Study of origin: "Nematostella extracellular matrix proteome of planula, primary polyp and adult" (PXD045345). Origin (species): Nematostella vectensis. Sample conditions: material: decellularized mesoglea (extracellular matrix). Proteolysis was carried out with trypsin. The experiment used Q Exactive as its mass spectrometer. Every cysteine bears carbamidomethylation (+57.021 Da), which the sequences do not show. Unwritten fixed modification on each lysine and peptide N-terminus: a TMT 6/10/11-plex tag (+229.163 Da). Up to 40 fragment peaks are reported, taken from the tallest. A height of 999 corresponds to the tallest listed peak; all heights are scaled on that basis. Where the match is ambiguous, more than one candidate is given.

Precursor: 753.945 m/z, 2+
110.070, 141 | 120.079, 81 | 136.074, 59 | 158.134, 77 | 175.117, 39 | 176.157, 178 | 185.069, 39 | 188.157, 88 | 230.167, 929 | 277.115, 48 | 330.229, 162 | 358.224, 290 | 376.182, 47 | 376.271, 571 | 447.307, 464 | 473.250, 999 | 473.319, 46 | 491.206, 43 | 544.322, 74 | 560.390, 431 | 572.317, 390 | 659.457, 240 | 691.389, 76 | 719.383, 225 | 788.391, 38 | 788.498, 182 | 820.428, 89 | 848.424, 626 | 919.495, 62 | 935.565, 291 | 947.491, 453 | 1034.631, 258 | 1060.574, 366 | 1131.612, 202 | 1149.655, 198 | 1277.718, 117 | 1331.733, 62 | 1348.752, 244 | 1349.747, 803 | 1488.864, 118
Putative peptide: QDVFEVLAK
Probability correct: 99%
Modifications: only the fixed ones
Chemical formula: C64[13C]8H117N13[15N]2O19
Calculated monoisotopic mass: 1505.8859 Da
Explained intensity: 79%
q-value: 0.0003
Observed mass: 1505.875 Da
Fragment matches:
mz,ion
376.271,y1+
447.307,y2+
560.390,y3+
659.457,y4+
788.498,y5+
935.565,y6+
1034.631,y7+
1149.655,y8+
358.224,b1+
473.250,b2+
572.317,b3+
719.383,b4+
848.424,b5+
947.491,b6+
1060.574,b7+
1131.612,b8+
330.229,a1+
544.322,a3+
691.389,a4+
820.428,a5+
919.495,a6+
277.115,internal FE
376.182,internal VFE
491.206,internal DVFE
120.079,Imm-F
230.167,tag ion